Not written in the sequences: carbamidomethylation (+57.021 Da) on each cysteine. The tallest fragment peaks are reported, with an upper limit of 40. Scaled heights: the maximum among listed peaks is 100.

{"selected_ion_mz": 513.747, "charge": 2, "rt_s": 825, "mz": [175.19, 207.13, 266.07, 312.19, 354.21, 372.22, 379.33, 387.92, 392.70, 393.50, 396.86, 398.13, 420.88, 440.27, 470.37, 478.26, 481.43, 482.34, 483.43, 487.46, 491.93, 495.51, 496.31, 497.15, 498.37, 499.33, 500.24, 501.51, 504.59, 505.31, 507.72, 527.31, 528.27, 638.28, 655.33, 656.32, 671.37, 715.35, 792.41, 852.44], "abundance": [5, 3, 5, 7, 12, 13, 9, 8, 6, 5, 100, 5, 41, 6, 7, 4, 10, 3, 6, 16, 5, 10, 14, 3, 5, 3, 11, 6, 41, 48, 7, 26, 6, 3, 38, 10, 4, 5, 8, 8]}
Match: SFHQSQHR (99%)
Mods: none
Calculated mass: 1025.4791 Da
Explained intensity: 58%
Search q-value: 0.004
Order not fixed by the main ion series: none
Annotated peaks: 396.86 y6(2+), 504.59 prec-H2O(2+), 655.33 y5, 527.31 y4, 372.22 b3, 354.21 b3-H2O, 500.24 b4, 656.32 y5 13C, 792.41 y6, 852.44 b7, 470.37 y7(2+), 312.19 y2, 440.27 y3, 528.27 y4 13C, 715.35 b6, 175.19 y1, 207.13 a2, 638.28 y5-NH3

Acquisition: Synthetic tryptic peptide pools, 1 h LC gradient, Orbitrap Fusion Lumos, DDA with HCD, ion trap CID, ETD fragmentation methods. Recorded for this sample: run type: standard; material: synthetic tryptic peptide pool. Note that fragmentation was by CID. Fragment tolerance: 0.5 m/z. Sample: chemically synthesised peptides.